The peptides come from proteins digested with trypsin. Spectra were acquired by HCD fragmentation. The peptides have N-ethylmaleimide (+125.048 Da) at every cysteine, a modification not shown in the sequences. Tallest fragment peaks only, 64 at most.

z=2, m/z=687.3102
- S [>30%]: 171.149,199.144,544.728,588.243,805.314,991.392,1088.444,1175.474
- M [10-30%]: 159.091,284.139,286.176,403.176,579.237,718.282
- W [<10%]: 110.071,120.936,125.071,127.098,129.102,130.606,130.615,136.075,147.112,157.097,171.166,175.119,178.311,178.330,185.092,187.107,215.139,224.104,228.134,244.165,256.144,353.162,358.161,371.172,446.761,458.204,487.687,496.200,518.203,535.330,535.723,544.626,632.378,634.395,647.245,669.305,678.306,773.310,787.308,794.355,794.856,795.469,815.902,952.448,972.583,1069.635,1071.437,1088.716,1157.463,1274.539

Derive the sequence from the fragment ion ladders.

The neutral mass calculated from the precursor m/z 687.3102 and charge 2+ is 1372.606 Da.

y series from the C-terminal end, starting value H2O + H+ (19.018):
y1 175.119: +156.101 = R
y2 403.176: +228.057 = C(+125.05)
y3 518.203: +115.027 = D
y4 647.245: +129.042 = E
y5 718.282: +71.037 = A
y6 805.314: +87.032 = S
y7 991.392: +186.078 = W
y8 1088.444: +97.052 = P
y9 1175.474: +87.030 = S
y10 1274.539: +99.065 = V
From the last y ion up to MH+: 99.07 = V

b series | from N-terminus | start H+ (1.007):
b2 199.144: +198.137 = maybe V + V
b3 286.176: +87.032 = S

Matched peptide: VVSPWSAEDCR. Calculated mass: 1372.608 Da.

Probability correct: 0.99
Fragment annotation: 157.097 (internal SP-CO) | 159.091 (W immonium) | 171.149 (a2) | 175.119 (y1) | 185.092 (internal SP) | 187.107 (internal VS) | 199.144 (b2) | 256.144 (internal PW-CO) | 284.139 (internal PW) | 286.176 (b3) | 353.162 (internal SPW-H2O) | 371.172 (internal SPW) | 403.176 (y2) | 458.204 (internal SPWS) | 487.687 (y7-NH3²⁺) | 496.200 (y7²⁺) | 518.203 (y3) | 535.723 (y8-H2O²⁺) | 544.728 (y8²⁺) | 579.237 (y9-H2O²⁺) | 588.243 (y9²⁺) | 647.245 (y4) | 678.306 (precursor-H2O²⁺) | 718.282 (y5) | 787.308 (y6-H2O) | 805.314 (y6) | 991.392 (y7) | 1088.444 (y8) | 1157.463 (y9-H2O) | 1175.474 (y9) | 1274.539 (y10)